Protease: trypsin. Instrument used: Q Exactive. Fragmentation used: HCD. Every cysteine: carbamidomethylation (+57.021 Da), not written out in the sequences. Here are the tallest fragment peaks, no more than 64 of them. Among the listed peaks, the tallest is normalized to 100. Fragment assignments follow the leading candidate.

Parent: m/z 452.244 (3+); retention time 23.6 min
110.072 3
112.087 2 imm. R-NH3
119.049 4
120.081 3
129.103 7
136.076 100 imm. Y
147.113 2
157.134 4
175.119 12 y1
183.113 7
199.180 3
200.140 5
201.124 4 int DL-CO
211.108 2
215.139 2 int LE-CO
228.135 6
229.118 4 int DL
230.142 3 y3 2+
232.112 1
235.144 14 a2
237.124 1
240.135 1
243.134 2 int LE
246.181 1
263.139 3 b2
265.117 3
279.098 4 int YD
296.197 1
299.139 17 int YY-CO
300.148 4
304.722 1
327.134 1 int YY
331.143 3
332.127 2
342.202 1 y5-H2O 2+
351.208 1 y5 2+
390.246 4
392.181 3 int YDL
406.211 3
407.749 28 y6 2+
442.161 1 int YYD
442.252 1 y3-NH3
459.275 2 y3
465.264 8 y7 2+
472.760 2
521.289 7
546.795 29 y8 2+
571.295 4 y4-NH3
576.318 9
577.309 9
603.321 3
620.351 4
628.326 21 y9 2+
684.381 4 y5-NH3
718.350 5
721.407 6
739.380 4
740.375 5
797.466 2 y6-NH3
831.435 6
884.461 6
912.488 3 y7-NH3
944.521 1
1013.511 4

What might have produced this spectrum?
VYYDLLEQRR
Confidence in the match: high

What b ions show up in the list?
b2.

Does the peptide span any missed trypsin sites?
Missed after R9; count 1.

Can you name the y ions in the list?
y1, y3, y5, y6, y7, y8 and y9.